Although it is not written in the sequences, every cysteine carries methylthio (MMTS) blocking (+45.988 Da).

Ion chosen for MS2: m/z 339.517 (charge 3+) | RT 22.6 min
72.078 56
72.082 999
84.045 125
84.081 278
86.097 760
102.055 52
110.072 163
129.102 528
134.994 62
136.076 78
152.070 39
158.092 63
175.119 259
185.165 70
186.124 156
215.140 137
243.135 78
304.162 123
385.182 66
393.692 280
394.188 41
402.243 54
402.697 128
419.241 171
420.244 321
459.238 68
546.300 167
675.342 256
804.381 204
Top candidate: VLEENKER
How sure: confident, 99%
Theoretical neutral mass: 1015.5298 Da
Intensity explained: 70%
Bonds covered: 6 of 7
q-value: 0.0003
Neutral mass: 1015.529 Da
Peak annotations: 72.082 immonium V, 86.097 immonium L/I, 393.692 y6-H2O^2+, 84.081 immonium K-NH3, 175.119 y1, 675.342 y5, 804.381 y6, 546.300 y4, 215.140 internal LE-CO, 402.697 y6^2+, 84.045 immonium E-H2O, 304.162 y2, 243.135 internal LE, 185.165 a2, 459.238 y7^2+, 158.092 y1-NH3, 102.055 immonium E

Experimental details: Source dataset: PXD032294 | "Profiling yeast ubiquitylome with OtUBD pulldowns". The analysed material came from Saccharomyces cerevisiae. Sample conditions: material: whole cell lysate, affinity pulldown eluate; medium: YPD; time: mid-exponential phase. The proteins had been digested by trypsin. Tandem mass spectra were obtained on Q Exactive.